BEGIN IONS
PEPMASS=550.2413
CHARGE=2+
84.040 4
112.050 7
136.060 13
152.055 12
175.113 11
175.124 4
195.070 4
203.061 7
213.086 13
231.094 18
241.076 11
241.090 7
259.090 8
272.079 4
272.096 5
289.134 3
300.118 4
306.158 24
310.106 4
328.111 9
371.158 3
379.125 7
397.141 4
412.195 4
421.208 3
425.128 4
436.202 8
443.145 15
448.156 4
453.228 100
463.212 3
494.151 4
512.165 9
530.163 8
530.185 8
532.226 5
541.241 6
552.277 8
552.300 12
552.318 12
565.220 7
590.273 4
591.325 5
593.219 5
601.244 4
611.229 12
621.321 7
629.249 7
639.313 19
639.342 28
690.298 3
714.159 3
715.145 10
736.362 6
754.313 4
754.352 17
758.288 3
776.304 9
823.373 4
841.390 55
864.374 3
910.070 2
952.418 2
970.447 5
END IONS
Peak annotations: 453.228: y_3, 841.390: y_7, 306.158: y_2, 231.094: a_2, 754.352: y_6, 443.145: b_4-H2O, 552.300: y_4, 776.304: b_7-H2O, 328.111: b_3-H2O, 259.090: b_2, 530.163: b_5-H2O, 436.202: y_3-NH3, 621.321: y_5-H2O, 629.249: b_6-H2O, 541.241: precursor-H2O++, 970.447: y_8, 412.195: y_7-H2O++, 823.373: y_7-H2O, 289.134: y_2-NH3, 952.418: y_8-H2O
First choice: EESDSVFMR
Reliability: near certain, 99%
Modifications: none
Chemical formula: C45H70N12O18S
Calculated mass: 1098.4652 Da
Error: +2.6 ppm
Explained intensity: 51%
Observed mass: 1098.468 Da
Order not fixed by the main ion series: D4-S5, M8-R9

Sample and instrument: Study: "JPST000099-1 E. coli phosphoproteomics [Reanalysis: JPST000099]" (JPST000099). Origin (species): Escherichia coli. Sample details: extract: phosphopeptide enrichment. Digested with trypsin. MS/MS acquired on TripleTOF 5600.